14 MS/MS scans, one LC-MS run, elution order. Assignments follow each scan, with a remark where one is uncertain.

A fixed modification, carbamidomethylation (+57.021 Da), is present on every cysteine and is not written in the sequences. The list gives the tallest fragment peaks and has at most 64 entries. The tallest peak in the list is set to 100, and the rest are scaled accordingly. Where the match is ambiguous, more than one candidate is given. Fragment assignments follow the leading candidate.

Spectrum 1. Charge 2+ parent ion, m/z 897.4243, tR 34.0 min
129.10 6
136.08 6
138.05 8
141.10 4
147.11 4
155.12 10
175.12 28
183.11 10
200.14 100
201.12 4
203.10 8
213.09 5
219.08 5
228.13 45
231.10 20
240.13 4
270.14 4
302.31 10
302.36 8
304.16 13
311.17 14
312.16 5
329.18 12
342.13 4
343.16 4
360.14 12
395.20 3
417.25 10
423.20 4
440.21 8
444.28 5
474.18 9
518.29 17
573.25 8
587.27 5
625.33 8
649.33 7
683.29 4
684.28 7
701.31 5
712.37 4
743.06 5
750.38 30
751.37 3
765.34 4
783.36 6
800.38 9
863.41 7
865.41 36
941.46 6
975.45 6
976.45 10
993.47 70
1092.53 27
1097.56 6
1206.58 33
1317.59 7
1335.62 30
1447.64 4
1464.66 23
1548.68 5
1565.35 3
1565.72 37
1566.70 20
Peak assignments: y1 175.12, y2 304.16, y3 417.25, y4 518.29, y5 649.33, y6 750.38, y7 865.41, y8 993.47, y9 1092.53, y10 1206.58, y11 1335.62, y12 1464.66, y13 1565.72, y13++ 783.36, b2 228.13, b3 329.18, b5 587.27, b6 701.31, b7 800.38, y8-H2O 975.45, y8-NH3 976.45, y12-NH3 1447.64, y13-NH3 1548.68, b3-H2O 311.17, b3-NH3 312.16, b4-H2O 440.21, b6-H2O 683.29, b6-NH3 684.28, a2 200.14, internal TE-CO 203.10, internal TE-H2O 213.09, internal TE 231.10, internal TEE-H2O 342.13, internal ENV 343.16, internal TEE 360.14, internal TEEN 474.18
Proposed peptide: NITEENVQDTMTLER at M+1
How sure: confident, 99%
Chemical formula: C72H121N21O30S; Backbone bonds with an ion: 13 of 14; Stretches of unproven order: N1-I2

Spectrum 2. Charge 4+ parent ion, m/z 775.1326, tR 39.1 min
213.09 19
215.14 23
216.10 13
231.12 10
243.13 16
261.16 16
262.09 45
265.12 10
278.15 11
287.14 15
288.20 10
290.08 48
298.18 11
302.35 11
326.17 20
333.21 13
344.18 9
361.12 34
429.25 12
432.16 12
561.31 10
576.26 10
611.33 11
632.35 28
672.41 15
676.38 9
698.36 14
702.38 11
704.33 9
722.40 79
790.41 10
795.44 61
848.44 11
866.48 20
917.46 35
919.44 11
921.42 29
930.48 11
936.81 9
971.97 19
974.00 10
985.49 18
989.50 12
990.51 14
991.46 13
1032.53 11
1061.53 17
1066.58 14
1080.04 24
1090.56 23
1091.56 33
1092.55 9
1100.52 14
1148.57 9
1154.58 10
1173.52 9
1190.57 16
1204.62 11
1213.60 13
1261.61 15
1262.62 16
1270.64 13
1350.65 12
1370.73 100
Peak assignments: y3 333.21, y6 676.38, y8 848.44, y9 985.49, y10 1100.52, y11 1213.60, y12 1350.65, y16++ 917.46, y17++ 974.00, y19++ 1080.04, y20++ 1148.57, y25+++ 936.81, b2 290.08, b3 361.12, b4 432.16, b10++ 576.26, b8-H2O 921.42, a2 262.09, internal PDI 326.17, internal TLE 344.18
Proposed peptide: CEAALEKHPDIPICIHLDHGDTLESVK
How sure: confident, 99%
Chemical formula: C133H213N37O44S2; Backbone bonds with an ion: 14 of 26; Stretches of unproven order: C1-E2, L5-K7, P9-D10, P12-I15, G20-D21, T22-E24, S25-K27

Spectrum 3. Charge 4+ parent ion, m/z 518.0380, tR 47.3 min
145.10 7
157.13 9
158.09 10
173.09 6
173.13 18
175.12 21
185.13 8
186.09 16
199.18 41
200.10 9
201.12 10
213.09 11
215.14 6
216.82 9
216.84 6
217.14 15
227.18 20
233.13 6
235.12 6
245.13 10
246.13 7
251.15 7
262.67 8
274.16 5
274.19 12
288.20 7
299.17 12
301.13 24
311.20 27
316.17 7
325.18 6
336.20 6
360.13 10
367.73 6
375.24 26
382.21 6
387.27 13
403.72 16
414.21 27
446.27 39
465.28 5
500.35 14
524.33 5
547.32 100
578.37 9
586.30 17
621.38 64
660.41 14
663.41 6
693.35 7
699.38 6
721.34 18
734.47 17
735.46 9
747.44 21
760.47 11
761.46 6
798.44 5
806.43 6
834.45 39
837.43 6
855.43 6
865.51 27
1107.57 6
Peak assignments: y1 175.12, y2 288.20, y3 387.27, y4 524.33, y4++ 262.67, y5 621.38, y5++ 311.20, y6 734.47, y6++ 367.73, b2 301.13, b3 414.21, y1-NH3 158.09, internal LAN 299.17
Proposed peptide: YHIPHGLANAIM(+15.99)LPHVIR at M+1
How sure: tentative, 55%
Other possibilities: YHIPH(+15.99)GLANAIMLPHVIR at M+1 (doubtful, 25%); YHIP(+15.99)HGLANAIMLPHVIR at M+1 (doubtful, 5%)
The fragments leave the site open.

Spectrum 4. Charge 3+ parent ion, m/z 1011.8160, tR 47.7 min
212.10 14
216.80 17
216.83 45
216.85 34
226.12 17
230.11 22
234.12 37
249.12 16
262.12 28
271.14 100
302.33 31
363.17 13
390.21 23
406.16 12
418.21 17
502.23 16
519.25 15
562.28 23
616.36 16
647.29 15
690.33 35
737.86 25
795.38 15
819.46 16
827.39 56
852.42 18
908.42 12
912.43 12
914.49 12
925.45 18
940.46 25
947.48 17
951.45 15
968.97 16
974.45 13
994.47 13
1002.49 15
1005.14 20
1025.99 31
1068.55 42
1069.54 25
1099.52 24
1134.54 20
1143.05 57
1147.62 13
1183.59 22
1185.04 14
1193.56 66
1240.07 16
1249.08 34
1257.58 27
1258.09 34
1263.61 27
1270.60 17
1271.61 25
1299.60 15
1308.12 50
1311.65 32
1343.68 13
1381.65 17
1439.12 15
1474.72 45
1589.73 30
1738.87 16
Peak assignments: y4 562.28, y5 690.33, y6 827.39, y7 940.46, y8 1068.55, y9 1183.59, y10 1311.65, y11 1474.72, y11++ 737.86, y12 1589.73, y12++ 795.38, y14++ 925.45, y15++ 968.97, y16++ 1025.99, y17++ 1099.52, y18++ 1143.05, y19++ 1193.56, y20++ 1257.58, y21++ 1308.12, y22++ 1381.65, b3 271.14, b4 418.21, b5 519.25, y18-NH3++ 1134.54, y19-NH3++ 1185.04, y20-NH3++ 1249.08, y21-NH3++ 1299.60, b5-NH3 502.23, a4 390.21, internal TQ-H2O 212.10, internal TQ 230.11, internal NF-CO 234.12, internal FT 249.12, internal NF 262.12, internal NFT 363.17
Proposed peptide: GVNFTQTSFNSFIDYQDKLHQNLCR at M+1
How sure: confident, 99%
Chemical formula: C133H198N38O42S; Backbone bonds with an ion: 18 of 24; Stretches of unproven order: G1-N3, F12-I13, N22-R25

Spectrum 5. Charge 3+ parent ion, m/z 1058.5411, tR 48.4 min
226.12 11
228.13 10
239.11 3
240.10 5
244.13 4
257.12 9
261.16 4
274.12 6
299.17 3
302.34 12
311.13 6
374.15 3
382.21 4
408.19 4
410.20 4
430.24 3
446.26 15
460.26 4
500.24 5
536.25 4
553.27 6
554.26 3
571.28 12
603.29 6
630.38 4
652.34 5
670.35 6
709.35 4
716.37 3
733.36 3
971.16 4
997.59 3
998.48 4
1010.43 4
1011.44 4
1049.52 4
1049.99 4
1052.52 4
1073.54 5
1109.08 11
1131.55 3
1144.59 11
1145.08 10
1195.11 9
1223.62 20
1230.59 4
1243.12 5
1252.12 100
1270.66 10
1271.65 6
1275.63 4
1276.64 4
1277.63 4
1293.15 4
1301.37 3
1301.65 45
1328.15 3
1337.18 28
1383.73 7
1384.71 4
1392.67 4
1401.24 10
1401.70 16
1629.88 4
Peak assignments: y4 430.24, y13 1401.70, y20++ 1073.54, y21++ 1109.08, y22++ 1144.59, y23++ 1195.11, y24++ 1223.62, y25++ 1252.12, y26++ 1301.65, y27++ 1337.18, y28++ 1401.24, b3 244.13, b5 500.24, b6 571.28, b7 670.35, y13-NH3 1384.71, y25-H2O++ 1243.12, y26-NH3++ 1293.15, b3-H2O 226.12, b6-H2O 553.27, b6-NH3 554.26, b7-H2O 652.34, b8-H2O 709.35, parent-NH3+++ 1052.52, internal VQ 228.13, internal QQ 257.12, internal AAM 274.12, internal QAV 299.17
Proposed peptide: GSVQQAVGGTAAMTQVALTARPITNMGMPGTR at M+1
How sure: fairly confident, 90%
Chemical formula: C131H226N42O43S3; Backbone bonds with an ion: 12 of 31; Stretches of unproven order: G1-V3, M13-T19, A20-M28, P29-R32

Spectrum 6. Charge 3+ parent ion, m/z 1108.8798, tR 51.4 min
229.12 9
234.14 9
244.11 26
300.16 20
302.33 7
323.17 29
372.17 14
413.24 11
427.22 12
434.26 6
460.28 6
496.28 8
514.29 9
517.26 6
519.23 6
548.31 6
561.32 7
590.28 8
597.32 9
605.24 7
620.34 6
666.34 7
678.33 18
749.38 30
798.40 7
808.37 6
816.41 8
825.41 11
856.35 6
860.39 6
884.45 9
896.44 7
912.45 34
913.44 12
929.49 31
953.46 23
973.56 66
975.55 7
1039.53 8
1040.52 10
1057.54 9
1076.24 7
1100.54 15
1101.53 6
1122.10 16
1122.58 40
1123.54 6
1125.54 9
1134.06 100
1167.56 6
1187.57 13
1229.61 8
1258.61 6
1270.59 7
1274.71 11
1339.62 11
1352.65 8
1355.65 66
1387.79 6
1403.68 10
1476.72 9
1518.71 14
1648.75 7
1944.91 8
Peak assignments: y2 234.14, y4 434.26, y5 548.31, y7 825.41, y8 896.44, y9 953.46, y10 1100.54, y11 1187.57, y12 1258.61, y13 1355.65, y13++ 678.33, y14 1518.71, y18 1944.91, y21++ 1134.06, b2 229.12, b3 300.16, b4 413.24, b5 514.29, b8 816.41, b9 929.49, b10 1057.54, y7-NH3 808.37, y21-NH3++ 1125.54, b5-H2O 496.28, b6-H2O 597.32, b8-H2O 798.40, b9-NH3 912.45, b10-H2O 1039.53, b10-NH3 1040.52, internal QPP 323.17, internal PSIE 427.22, internal PSIEY 590.28, internal PPQPSI 620.34
Proposed peptide: DLALTTSNLQPPQPSIEYPASFGANYNSLSK at M+1
How sure: fairly confident, 85%
Other possibilities: DLALTTSNLQ(+0.98)PPQPSIEYPASFGANYNSLSK (doubtful, 5%)
The 1 Da shift has two readings: isotope or deamidation.
Chemical formula: C148H227N37O50; Backbone bonds with an ion: 19 of 30; Stretches of unproven order: D1-L2, T6-N8, P11-Q13, P14-E17, N25-Y26, S28-L29, S30-K31

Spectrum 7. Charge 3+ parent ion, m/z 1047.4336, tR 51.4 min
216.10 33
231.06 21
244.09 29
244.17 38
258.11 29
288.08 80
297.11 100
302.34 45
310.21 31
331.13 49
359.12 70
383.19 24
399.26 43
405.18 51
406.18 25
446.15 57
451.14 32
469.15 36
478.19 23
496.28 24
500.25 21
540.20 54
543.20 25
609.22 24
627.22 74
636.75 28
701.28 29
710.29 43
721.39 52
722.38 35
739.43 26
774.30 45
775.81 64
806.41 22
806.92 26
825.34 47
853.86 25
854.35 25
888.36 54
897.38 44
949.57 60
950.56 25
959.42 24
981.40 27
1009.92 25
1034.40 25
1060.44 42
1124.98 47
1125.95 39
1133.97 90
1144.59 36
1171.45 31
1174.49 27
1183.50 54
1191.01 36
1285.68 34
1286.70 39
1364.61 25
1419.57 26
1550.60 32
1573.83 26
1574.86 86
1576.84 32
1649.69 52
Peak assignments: y2 297.11, y4 469.15, y5 540.20, y6 627.22, y7 774.30, b5 543.20, b9 1034.40, b10 1171.45, b11++ 636.75, b12 1419.57, b12++ 710.29, b13 1550.60, b13++ 775.81, b14 1649.69, b14++ 825.34, b15++ 853.86, b16++ 897.38, b20++ 1133.97, b21++ 1183.50, y4-H2O 451.14, y6-H2O 609.22, b12-H2O++ 701.28, b16-H2O++ 888.36, b17-H2O++ 981.40, b18-H2O++ 1009.92, b19-H2O++ 1060.44, b20-H2O++ 1124.98, b21-H2O++ 1174.49, internal SQ 216.10, internal DD 231.06, internal AGD 244.09, internal GDD 288.08, internal SAGD 331.13, internal AGDD 359.12
Proposed peptide: SGCHTSQFEHTFMVGSWGTEVFSAGDDY at M+1
How sure: confident, 99%
Chemical formula: C137H187N35O47S2; Backbone bonds with an ion: 15 of 27; Stretches of unproven order: S1-T5, S6-E9, W17-E20, G25-D26, D27-Y28

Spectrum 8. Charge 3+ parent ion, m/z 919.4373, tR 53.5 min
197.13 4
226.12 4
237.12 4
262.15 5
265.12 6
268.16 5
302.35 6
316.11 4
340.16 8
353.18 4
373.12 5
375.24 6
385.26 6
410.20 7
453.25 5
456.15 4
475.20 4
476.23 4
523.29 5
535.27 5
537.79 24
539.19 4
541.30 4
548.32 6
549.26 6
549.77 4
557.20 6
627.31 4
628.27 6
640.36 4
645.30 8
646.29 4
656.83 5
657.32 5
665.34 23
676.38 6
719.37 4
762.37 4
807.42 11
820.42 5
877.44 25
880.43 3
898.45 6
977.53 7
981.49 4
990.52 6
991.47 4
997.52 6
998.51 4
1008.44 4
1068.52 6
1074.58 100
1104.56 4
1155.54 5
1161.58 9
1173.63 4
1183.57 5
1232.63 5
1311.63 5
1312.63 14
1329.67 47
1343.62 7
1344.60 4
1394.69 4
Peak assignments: y3 385.26, y4 548.32, y5 676.38, y6 807.42, y8 977.53, y9 1074.58, y9++ 537.79, b6 645.30, b9 1008.44, b6-NH3 628.27, internal PGI 268.16, internal PDC 373.12, internal ICSN 475.20
Proposed peptide: GICSNIFSEPDCTTVPGIMQYPLR at M+1
How sure: fairly confident, 90%
Chemical formula: C119H187N31O38S3; Backbone bonds with an ion: 8 of 23; Stretches of unproven order: G1-I6, F7-E9, P10-V15, G17-I18, P22-R24

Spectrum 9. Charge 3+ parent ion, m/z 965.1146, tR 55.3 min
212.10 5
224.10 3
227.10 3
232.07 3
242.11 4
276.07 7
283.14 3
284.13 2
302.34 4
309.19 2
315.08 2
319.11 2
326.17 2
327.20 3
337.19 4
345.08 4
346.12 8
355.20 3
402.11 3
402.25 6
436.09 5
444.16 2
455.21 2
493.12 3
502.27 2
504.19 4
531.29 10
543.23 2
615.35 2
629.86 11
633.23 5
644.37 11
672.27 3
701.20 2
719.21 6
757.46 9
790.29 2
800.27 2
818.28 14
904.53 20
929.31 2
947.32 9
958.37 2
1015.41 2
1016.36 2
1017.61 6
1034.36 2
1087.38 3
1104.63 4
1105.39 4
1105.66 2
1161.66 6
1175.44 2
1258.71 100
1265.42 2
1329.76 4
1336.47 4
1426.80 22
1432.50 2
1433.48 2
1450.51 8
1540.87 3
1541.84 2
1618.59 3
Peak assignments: y3 402.25, y4 531.29, y5 644.37, y6 757.46, y7 904.53, y8 1017.61, y9 1104.63, y10 1161.66, y11 1258.71, y11++ 629.86, b2 276.07, b3 436.09, b4 493.12, b6 719.21, b7 818.28, b8 947.32, b6-H2O 701.20, b7-H2O 800.27, b8-H2O 929.31, a7 790.29, internal NP 212.10, internal PGS-H2O 224.10, internal PE 227.10, internal AC 232.07, internal PGS 242.11, internal ANP 283.14, internal GPE 284.13, internal PEV 326.17, internal CAN 346.12, internal PGSI 355.20, internal CGPE 444.16, internal PEVE 455.21, internal PGSIF 502.27, internal PGSIFL 615.35
Proposed peptide: DCCGPEVEAACANPTPGSIFLLENLR at M+3
How sure: confident, 98%
Chemical formula: C121H192N34O42S3; Backbone bonds with an ion: 15 of 25; Stretches of unproven order: D1-C2, P5-E6, A9-T15, N24-R26

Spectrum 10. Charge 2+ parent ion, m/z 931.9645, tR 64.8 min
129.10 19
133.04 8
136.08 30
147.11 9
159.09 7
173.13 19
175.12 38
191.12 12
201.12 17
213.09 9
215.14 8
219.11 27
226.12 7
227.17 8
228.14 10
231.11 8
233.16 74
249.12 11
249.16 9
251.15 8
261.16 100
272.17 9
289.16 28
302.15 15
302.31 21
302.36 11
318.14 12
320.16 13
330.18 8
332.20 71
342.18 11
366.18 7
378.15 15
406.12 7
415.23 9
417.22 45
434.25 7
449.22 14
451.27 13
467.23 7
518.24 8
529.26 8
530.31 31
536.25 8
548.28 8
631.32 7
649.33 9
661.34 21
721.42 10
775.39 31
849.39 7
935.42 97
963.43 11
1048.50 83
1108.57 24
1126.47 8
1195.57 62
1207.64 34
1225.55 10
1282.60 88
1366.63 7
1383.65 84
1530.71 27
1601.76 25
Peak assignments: y1 175.12, y2 289.16, y3 417.22, y4 530.31, y5 661.34, y6 775.39, y7 935.42, y8 1048.50, y9 1195.57, y10 1282.60, y11 1383.65, y12 1530.71, y13 1601.76, b2 261.16, b3 332.20, y11-NH3 1366.63, b6-H2O 649.33, a2 233.16, internal FA-CO 191.12, internal FA 219.11, internal FT-H2O 231.11, internal FT 249.12, internal AFT-H2O 302.15, internal AFT 320.16, internal FAF 366.18, internal CNM 406.12, internal FAFT 467.23, immonium C(cam) 133.04
Proposed peptide: IFAFTSFLCNMIQNR at M+1
How sure: confident, 99%
Chemical formula: C84H128N22O22S2; Backbone bonds with an ion: 13 of 14; Stretches of unproven order: I1-F2

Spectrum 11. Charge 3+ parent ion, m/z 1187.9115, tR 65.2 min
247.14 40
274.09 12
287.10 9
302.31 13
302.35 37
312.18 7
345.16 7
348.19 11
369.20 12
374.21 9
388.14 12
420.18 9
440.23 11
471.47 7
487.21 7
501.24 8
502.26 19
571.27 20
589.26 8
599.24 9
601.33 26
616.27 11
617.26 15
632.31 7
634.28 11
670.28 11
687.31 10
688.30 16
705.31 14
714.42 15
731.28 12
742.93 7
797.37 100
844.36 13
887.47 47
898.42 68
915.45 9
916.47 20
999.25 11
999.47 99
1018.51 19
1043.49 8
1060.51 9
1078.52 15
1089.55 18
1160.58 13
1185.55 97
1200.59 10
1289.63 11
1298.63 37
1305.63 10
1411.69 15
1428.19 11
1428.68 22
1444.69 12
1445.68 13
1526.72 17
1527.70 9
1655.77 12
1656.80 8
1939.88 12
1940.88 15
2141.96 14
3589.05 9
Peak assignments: y2 312.18, y3 369.20, y4 440.23, b2 247.14, b3 348.19, b6 634.28, b7 705.31, b9 915.45, b10 1078.52, b12 1305.63, b5-H2O 501.24, b6-H2O 616.27, b6-NH3 617.26, b7-H2O 687.31, b7-NH3 688.30, b9-NH3 898.42, b10-H2O 1060.51, internal NGD 287.10, internal PLY 374.21, internal TNGD 388.14, internal FTNG 420.18, internal PLYQ 502.26, internal PLYQV 601.33
Proposed peptide: VFTNGDAPLYQVISDGNLEDLLWTTPDM(+15.99)AGHR
How sure: tentative, 50%
Other possibilities: VFTNGDAPLYQVISDGNLEDLLW(+15.99)TTPDMAGHR (tentative, 40%)
The fragments leave the site open.

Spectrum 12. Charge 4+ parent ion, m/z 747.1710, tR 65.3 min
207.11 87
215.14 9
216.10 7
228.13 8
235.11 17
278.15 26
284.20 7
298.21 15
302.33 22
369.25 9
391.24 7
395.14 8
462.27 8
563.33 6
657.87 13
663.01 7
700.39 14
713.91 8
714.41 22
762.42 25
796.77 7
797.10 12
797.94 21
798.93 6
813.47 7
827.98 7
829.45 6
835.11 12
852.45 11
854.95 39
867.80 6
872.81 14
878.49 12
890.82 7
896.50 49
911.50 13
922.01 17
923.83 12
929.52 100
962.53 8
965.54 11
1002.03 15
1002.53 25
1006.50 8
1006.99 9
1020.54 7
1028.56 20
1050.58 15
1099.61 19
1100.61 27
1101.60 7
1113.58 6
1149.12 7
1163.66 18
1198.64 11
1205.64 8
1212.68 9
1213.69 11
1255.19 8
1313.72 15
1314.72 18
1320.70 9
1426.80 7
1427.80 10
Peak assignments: y2 278.15, y3 391.24, y4 462.27, y14++ 762.42, y15++ 797.94, y16++ 854.95, y17++ 911.50, y22+++ 796.77, y23+++ 835.11, y24+++ 872.81, y25+++ 896.50, y26+++ 929.52, y27+++ 962.53, b3 298.21, b4 369.25, b10 1050.58, b11 1163.66, internal GGT 216.10, internal VAL 284.20, y22+++ M+1 797.10
Proposed peptide: VVVALDRAPELLNAGGTLYRETLAALMK at M+1
How sure: confident, 99%
Chemical formula: C133H226N36O39S; Backbone bonds with an ion: 14 of 27; Stretches of unproven order: R7-E10, G15-A24, M27-K28

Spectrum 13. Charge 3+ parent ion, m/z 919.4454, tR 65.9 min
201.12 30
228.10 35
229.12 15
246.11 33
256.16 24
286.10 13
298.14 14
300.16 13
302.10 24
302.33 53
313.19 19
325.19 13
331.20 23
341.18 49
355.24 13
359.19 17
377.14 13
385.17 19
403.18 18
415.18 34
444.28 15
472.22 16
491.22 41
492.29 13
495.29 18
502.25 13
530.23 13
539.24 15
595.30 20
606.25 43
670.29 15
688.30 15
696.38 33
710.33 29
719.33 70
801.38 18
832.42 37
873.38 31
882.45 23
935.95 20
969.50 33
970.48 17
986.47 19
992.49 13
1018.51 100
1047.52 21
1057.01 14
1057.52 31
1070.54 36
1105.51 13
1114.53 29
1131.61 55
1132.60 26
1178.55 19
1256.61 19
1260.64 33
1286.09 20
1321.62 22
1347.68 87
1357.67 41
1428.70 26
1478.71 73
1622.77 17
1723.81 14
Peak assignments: y4 492.29, y6 696.38, y7 882.45, y8 969.50, y9 1070.54, y10 1256.61, y11 1357.67, y12 1428.70, y14 1622.77, y15 1723.81, y16++ 935.95, y17++ 992.49, y18++ 1057.01, y19++ 1114.53, y22++ 1286.09, y23++ 1321.62, b3 300.16, b4 415.18, y19-H2O++ 1105.51, internal ADD 302.10
Proposed peptide: IADDLDEIFTGHATWTSWGFGFLR at M+1
How sure: confident, 99%
Chemical formula: C129H179N31O37; Backbone bonds with an ion: 18 of 23; Stretches of unproven order: G11-H12, G19-F20, G21-R24

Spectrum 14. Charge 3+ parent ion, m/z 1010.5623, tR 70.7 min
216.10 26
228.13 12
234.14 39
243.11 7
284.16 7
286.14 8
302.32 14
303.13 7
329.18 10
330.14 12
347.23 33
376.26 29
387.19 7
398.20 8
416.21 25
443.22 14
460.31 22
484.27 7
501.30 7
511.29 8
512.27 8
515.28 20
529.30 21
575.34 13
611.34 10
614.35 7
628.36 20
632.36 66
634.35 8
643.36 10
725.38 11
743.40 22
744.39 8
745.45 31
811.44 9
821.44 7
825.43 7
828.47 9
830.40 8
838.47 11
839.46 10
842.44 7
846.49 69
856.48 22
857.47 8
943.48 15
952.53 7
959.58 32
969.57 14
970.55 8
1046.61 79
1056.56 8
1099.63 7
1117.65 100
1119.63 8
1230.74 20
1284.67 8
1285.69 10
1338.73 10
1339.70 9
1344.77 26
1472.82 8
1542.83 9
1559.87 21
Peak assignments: y2 234.14, y3 347.23, y4 460.31, y5 575.34, y6 632.36, y7 745.45, y8 846.49, y9 959.58, y10 1046.61, y11 1117.65, y12 1230.74, y13 1344.77, y14 1472.82, y15 1559.87, b4 416.21, b5 529.30, b6 628.36, b7 743.40, b8 856.48, b9 969.57, b12 1285.69, y6-H2O 614.35, y11-H2O 1099.63, y15-NH3 1542.83, b3-H2O 284.16, b4-H2O 398.20, b5-H2O 511.29, b5-NH3 512.27, b6-NH3 611.34, b7-H2O 725.38, b8-H2O 838.47, b9-NH3 952.53, b13-H2O 1338.73, internal TN 216.10, internal NL 228.13, internal QN 243.11, internal LGD 286.14, internal STN 303.13, internal TNL 329.18, internal SQN 330.14, internal TLGD 387.19, internal LSQN 443.22
Proposed peptide: ISTNLVDLLTNTALSQNLASLTLGDILSK at M+1
How sure: confident, 99%
Chemical formula: C132H230N34O46; Backbone bonds with an ion: 21 of 28; Stretches of unproven order: I1-N4, T10-T12, A13-L14, S28-K29

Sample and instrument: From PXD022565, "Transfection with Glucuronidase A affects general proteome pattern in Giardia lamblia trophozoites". This sample is of Giardia duodenalis assemblage B origin. The sample: strain: WBC6; material: trophozoites; genotype: wild type (untransfected); medium: modified TYI-S-33. The digestion used trypsin. For these measurements the instrument was Q Exactive HF and fragmentation was done by HCD.